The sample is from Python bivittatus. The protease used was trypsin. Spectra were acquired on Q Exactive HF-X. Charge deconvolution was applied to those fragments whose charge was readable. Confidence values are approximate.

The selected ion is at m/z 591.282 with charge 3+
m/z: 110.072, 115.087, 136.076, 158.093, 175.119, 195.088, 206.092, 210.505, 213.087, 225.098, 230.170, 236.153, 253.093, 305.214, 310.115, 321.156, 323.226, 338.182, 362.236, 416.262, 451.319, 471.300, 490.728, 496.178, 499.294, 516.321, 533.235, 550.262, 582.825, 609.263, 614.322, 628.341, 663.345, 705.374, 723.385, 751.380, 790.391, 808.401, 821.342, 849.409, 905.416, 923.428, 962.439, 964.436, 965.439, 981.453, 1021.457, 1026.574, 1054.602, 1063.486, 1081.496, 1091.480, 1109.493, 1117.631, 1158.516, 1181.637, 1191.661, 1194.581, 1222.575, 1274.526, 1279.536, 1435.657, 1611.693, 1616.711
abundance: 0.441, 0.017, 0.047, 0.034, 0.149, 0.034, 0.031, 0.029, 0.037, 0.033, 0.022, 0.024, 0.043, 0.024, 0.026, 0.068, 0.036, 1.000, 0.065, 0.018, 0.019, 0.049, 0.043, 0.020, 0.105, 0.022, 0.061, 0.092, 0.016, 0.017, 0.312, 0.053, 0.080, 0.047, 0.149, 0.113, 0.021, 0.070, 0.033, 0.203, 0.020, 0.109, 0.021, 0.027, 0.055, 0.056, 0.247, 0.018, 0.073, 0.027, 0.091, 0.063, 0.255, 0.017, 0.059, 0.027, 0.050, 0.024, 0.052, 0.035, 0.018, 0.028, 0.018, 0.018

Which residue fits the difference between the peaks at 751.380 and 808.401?
Subtraction gives 57.021, which matches the residue mass of glycine (G) (57.021).

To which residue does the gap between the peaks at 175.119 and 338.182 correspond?
The separation is 163.063, consistent with tyrosine (Y) at residue mass 163.063.

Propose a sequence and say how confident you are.
(+304.21)-GHDHGN(+0.98)GELPDYR [high]

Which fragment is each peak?
y1 (175.119) | y2 (338.182) | y4 (550.262) | y5 (663.345) | y7 (849.409) | y8 (964.436) | y9 (1021.457) | y10 (1158.516) | b1 (362.236) | b2 (499.294) | b3 (614.322) | b4 (751.380) | b5 (808.401) | b6 (923.428) | b7++ (490.728) | b8 (1109.493) | b9 (1222.575) | y1-NH3 (158.093) | y2-NH3 (321.156) | y4-NH3 (533.235) | b5-H2O (790.391) | b6-H2O (905.416) | b7-H2O (962.439) | b8-H2O (1091.480) | a2 (471.300) | a4 (723.385) | a8 (1081.496) | a9 (1194.581) | internal-HG (195.088) | internal-PD (213.087) | internal-HD-CO (225.098) | internal-HD (253.093) | internal-DHG (310.115) | H immonium (110.072) | Y immonium (136.076) | tag ion (305.214)

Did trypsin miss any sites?
Zero missed sites.

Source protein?
NADH dehydrogenase [ubiquinone] 1 beta subcomplex subunit 3 (NDUFB3, A0A9F2KVY0), residues 2 to 14.